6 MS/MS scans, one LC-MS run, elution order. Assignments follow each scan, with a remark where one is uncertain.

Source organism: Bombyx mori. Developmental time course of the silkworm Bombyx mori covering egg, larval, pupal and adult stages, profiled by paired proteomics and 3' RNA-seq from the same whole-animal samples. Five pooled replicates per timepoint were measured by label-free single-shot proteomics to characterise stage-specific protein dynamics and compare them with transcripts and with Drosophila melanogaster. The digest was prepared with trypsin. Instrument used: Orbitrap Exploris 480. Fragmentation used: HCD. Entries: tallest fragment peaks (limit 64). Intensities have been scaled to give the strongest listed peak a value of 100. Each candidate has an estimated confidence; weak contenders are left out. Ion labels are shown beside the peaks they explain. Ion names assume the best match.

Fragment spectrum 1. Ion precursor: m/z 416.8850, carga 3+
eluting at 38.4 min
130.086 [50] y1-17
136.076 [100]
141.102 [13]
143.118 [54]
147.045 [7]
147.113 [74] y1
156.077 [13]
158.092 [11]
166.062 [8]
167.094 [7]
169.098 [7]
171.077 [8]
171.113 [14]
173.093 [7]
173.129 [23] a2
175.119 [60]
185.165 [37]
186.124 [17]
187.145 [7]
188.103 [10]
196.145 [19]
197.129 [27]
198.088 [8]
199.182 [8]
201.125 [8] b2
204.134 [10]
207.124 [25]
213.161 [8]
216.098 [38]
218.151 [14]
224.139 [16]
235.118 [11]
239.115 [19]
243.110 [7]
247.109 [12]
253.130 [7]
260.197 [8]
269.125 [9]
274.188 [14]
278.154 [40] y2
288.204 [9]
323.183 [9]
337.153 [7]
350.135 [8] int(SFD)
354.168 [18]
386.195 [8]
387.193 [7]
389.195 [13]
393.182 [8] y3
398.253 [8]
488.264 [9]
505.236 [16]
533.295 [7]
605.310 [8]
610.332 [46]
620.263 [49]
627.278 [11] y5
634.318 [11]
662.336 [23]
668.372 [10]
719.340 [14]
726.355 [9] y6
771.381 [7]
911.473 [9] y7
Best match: VTHK[Carbamidomethyl]VSFDMK
Est. probability: 70%
Other contenders: VTH[Carbamidomethyl]KVSFDMK (confidence 5%)
The fragments leave the site open.

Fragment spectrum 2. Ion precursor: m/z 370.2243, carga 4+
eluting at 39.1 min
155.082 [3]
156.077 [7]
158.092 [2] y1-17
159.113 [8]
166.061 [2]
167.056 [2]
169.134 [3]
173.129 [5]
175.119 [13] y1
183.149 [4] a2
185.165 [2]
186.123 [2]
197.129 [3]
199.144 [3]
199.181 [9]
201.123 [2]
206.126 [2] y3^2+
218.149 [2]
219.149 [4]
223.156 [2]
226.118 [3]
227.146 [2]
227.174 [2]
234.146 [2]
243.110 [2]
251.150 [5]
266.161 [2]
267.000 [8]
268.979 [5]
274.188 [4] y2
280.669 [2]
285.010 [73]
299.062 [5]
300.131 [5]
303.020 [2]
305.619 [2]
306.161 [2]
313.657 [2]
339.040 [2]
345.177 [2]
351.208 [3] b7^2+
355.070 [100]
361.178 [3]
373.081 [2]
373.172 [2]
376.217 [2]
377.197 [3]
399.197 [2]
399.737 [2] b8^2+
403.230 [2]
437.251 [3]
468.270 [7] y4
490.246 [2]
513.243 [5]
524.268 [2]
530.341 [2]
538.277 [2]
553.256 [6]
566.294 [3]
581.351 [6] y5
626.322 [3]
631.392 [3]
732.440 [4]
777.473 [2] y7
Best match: PLHKPGAPVLGHVR
Est. probability: 90%
Theoretical neutral mass: 1476.8678 Da

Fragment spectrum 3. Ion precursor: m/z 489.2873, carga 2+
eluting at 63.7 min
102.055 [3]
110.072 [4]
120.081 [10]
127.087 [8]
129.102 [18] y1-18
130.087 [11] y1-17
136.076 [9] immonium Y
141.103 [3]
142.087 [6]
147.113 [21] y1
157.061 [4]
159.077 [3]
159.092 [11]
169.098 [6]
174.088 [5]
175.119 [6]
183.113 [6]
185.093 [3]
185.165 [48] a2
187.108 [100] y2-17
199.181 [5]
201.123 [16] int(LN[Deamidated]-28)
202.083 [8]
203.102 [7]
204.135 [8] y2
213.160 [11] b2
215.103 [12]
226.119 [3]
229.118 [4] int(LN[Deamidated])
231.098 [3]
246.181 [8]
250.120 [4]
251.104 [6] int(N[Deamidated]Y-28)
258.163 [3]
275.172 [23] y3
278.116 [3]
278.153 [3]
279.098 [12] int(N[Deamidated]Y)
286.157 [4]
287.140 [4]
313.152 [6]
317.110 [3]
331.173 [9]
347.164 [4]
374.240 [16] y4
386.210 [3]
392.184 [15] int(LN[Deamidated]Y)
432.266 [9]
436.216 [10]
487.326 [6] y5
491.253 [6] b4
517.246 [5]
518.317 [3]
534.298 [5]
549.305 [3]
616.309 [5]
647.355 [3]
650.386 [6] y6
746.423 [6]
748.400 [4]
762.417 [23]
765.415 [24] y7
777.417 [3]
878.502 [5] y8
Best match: VLN[Deamidated]YIVAGK
Est. probability: 99%
Theoretical neutral mass: 976.5593 Da | Protein's organism: Bombyx mori

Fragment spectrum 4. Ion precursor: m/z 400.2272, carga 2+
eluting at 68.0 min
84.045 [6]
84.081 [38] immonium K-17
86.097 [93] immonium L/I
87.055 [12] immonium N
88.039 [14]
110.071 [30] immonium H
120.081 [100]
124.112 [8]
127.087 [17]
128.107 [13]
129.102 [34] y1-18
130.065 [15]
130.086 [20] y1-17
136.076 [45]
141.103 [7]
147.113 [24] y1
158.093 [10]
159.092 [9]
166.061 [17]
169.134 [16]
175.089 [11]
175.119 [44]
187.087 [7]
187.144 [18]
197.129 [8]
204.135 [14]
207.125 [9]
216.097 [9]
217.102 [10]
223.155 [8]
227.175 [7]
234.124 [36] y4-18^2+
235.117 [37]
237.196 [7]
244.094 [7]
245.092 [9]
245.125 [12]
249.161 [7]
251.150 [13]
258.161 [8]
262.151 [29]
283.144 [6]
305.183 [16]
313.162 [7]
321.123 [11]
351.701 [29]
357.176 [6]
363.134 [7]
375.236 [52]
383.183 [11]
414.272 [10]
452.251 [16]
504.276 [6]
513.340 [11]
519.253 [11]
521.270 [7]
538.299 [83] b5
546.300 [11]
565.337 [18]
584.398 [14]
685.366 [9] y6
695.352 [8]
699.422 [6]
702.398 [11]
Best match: LSLSHNK picked at isotope +1
Est. probability: 45%
Other contenders: PRNVEGK (confidence 5%)
The evidence is split between these peptides.

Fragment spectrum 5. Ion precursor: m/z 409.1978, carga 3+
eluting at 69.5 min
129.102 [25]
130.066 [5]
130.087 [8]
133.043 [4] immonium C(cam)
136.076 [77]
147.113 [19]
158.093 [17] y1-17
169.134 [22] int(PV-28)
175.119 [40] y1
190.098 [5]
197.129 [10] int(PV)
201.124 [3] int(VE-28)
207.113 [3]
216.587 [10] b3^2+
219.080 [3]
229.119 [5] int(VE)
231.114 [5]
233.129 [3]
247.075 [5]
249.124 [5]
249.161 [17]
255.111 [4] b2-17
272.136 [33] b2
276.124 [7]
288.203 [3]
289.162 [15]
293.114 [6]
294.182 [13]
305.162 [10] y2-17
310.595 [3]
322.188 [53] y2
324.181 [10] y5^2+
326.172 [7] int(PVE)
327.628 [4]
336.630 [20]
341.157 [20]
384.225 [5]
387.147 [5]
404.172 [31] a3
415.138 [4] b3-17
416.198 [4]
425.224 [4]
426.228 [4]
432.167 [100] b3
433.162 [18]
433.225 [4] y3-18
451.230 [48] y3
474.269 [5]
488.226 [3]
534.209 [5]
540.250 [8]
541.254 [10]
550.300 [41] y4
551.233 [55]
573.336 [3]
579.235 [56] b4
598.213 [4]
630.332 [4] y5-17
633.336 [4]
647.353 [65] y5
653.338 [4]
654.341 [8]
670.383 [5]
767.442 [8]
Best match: RDC[Carbamidomethyl]FPVEFR
Est. probability: 99%
Theoretical neutral mass: 1224.5710 Da

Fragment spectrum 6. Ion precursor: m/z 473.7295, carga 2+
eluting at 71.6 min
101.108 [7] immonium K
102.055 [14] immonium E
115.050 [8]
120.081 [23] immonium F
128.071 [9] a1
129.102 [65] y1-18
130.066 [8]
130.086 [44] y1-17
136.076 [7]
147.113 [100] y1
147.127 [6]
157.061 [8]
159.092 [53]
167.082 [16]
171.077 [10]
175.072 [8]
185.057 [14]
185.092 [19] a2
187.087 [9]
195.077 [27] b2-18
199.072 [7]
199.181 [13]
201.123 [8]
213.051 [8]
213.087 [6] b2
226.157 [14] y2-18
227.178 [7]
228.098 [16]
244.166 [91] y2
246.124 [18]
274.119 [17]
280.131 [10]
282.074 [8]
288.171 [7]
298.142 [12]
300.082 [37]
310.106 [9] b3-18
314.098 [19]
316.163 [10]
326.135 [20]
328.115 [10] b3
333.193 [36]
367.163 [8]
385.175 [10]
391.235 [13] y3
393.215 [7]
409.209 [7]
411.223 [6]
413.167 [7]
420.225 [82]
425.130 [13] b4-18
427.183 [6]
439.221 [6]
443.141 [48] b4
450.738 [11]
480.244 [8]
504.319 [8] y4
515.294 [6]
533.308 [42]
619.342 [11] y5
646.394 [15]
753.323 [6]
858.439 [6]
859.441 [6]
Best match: [Delta:H(2)C(2)]-EGDDLFPK
Est. probability: 75%